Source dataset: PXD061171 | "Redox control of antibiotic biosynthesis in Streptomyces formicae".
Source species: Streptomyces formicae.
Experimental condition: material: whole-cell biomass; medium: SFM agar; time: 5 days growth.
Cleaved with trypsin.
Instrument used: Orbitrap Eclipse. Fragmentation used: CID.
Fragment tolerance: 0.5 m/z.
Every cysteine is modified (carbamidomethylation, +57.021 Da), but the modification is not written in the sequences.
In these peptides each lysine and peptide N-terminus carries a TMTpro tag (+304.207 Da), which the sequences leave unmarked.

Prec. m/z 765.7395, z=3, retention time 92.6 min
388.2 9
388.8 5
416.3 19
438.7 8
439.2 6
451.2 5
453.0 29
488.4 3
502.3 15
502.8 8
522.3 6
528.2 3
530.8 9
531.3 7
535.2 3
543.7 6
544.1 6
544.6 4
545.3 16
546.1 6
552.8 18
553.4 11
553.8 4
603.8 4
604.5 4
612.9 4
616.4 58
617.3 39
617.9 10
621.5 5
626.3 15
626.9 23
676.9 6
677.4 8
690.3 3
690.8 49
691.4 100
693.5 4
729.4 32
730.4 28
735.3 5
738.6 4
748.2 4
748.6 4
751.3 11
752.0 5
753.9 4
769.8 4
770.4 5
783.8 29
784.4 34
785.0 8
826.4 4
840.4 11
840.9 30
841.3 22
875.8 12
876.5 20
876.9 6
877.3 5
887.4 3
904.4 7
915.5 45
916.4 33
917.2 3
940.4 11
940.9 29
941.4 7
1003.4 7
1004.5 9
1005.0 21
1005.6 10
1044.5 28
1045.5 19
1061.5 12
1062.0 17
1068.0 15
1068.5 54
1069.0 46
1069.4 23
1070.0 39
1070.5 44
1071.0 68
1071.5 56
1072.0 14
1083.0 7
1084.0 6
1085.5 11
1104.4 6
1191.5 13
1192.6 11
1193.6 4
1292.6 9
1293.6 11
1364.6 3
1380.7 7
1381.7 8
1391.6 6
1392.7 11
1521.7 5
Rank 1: RGQEEVTFEWLAEQLR - secure
Modified residues: only the fixed ones | Mass error: -0.6 ppm | Share of listed intensity explained: 38% | Backbone bonds with an ion: 12 of 15 | Protein match: Uncharacterized protein (KY5_5412c, A0A291QF52) | Residues: 15-30 | Protein's organism: Streptomyces formicae
Annotated peaks: 388.2 is b4++ | 416.3 is y3+ | 453.0 is b5++ | 502.3 is b6++ | 528.2 is y4-NH3+ | 545.3 is y4+ | 546.1 is y4+ isotope | 552.8 is b7++ | 616.4 is y5+ | 626.3 is b8++ | 690.8 is b9++ | 729.4 is y6+ | 784.4 is b10++ | 840.9 is b11++ | 875.8 is b12++ | 887.4 is b5-NH3+ | 904.4 is b5+ | 915.5 is y7+ | 916.4 is y7+ isotope | 940.9 is b13++ | 1003.4 is b6+ | 1005.0 is b14++ | 1044.5 is y8+ | 1045.5 is y8+ isotope | 1061.5 is b15++ | 1104.4 is b7+ | 1191.5 is y9+ | 1192.6 is y9+ isotope | 1292.6 is y10+ | 1380.7 is b9+ | 1391.6 is y11+